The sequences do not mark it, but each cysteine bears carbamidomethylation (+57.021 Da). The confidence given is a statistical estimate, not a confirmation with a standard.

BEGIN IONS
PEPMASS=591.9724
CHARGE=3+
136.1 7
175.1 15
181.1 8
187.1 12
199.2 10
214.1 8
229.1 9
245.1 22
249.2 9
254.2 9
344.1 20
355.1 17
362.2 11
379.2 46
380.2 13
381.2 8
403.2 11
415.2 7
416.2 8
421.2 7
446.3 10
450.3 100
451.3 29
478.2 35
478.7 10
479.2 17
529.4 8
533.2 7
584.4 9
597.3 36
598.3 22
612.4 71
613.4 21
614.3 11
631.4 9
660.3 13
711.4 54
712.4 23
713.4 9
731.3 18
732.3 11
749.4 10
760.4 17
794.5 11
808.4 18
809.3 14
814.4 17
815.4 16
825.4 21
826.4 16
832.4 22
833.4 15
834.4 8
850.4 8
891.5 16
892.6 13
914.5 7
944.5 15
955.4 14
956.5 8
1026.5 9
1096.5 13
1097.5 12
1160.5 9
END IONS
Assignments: 175.1 (y1), 379.2 (y3), 450.3 (y4), 597.3 (y5), 711.4 (y6), 825.4 (y7), 1096.5 (y10), 794.5 (y14++), 187.1 (b2), 749.4 (b7), 850.4 (b8), 214.1 (y2-H2O), 362.2 (y3-NH3), 808.4 (y7-NH3), 660.3 (b6-H2O), 731.3 (b7-H2O), 832.4 (b8-H2O), 380.2 (y3 13C), 451.3 (y4 13C), 712.4 (y6 13C), 833.4 (b8-H2O 13C)
Peptide: EGIIQHATVNNFAFGR
Reliability: 0.99
PTMs: none | Formula: C79H120N24O23 | Monoisotopic mass: 1772.8958 Da | Precursor mass error: -0.3 ppm | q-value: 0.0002 | Protein's organism: Trichodesmium erythraeum | Precursor neutral mass: 1772.895 Da | Stretches of unproven order: E1-G2, I3-H6, F14-G15

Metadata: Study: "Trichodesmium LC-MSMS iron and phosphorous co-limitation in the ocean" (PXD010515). Biological source: Trichodesmium erythraeum IMS101. The sample: strain: IMS101. Peptides were produced with trypsin as the protease. Spectrometer: Orbitrap Fusion. Expect fragment mass errors of up to 0.5 m/z.